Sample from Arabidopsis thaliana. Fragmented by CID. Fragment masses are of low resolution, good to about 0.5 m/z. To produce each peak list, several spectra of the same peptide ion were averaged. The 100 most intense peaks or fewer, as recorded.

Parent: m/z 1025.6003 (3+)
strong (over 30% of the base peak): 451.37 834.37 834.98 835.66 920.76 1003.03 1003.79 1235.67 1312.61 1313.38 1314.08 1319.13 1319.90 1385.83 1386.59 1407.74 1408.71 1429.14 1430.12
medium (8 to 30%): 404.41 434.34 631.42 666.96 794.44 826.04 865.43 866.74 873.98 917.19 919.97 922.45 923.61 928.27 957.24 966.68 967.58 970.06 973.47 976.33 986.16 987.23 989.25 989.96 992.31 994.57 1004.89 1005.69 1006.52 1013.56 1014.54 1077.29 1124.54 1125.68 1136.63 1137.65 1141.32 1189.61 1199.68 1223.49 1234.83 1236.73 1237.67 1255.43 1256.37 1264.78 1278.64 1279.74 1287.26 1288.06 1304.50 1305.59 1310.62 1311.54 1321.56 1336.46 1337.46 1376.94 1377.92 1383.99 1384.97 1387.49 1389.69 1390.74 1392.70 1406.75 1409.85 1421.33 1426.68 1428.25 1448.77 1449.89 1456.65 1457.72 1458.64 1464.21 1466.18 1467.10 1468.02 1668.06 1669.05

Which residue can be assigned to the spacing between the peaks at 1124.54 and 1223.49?
A gap of 98.95 fits valine (V), residue mass 99.07.

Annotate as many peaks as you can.
y1 +K[iTRAQ8plex] at 451.37, y7 at 1124.54, y8 +V at 1223.49, y9 +S at 1310.62, y10 +P at 1407.74, y11^2 +K[iTRAQ8plex] at 920.76, y12^2 +V at 970.06, y16^2 at 1141.32, y18^2 +NY at 1279.74, y19^2 +L at 1336.46, b1 +[iTRAQ8plex]-V at 404.41, b3 +LN at 631.42, b4 +Y at 794.44, b5 +A at 865.43, b8 +GTL at 1136.63, b9 +V at 1235.67, b10 +K[iTRAQ8plex] at 1668.06, b10^2 at 834.98, b13^2 +PSV at 976.33, b18^2 at 1255.43, b19^2 +D at 1312.61, y5 or b6 at 922.45, b7-NH3 or y6-NH3 at 1006.52, y14^2 or b15^2 at 1077.29, y7 M+1 at 1125.68, b8 M+1 at 1137.65, b9 M+1 at 1236.73, y9 M+1 at 1311.54, y10 M+1 at 1408.71, b10 M+1 at 1669.05

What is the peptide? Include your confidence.
[iTRAQ8plex]-VLNYAGTLVK[iTRAQ8plex]PSVTTNEIDK[iTRAQ8plex]
Posterior probability: 0.99

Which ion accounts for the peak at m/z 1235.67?
The ion b9 gives the peak at m/z 1235.67; it corresponds to the first 9 residues (VLNYAGTLV), charge 1+.